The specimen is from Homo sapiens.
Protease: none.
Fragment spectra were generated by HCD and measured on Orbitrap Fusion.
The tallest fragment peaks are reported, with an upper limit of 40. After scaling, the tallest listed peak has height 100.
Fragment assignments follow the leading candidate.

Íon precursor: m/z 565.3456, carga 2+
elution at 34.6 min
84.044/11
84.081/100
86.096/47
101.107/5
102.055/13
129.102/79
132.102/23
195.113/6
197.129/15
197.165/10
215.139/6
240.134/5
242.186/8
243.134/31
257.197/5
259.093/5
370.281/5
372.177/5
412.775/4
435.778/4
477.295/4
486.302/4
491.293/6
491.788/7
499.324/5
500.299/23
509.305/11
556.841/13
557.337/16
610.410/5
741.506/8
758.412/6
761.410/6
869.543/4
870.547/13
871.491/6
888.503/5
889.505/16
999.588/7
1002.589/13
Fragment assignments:
84.04 imm E-18
84.08 imm K-17
86.10 imm L/I
101.11 a1
102.06 imm E
132.10 y1
242.19 b2
243.13 y2-18
370.28 b3
372.18 y3-18
499.32 int. LKKE
869.54 b7
888.50 y7
Best hit: KLKKEIEEL, 98%
Modifications: none
Formula: C51H92N12O16
Monoisotopic mass: 1128.6754 Da
Precursor error: +1.1 ppm
Matched intensity: 46%
Bond coverage: 4 of 8
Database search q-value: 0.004
From protein: Aminoacyl tRNA synthase complex-interacting multifunctional protein 1 (AIMP1, Q12904)
Residues: 54-62
Precursor neutral mass: 1128.677 Da
Residues the ladder does not order: K1-L2, K4-E7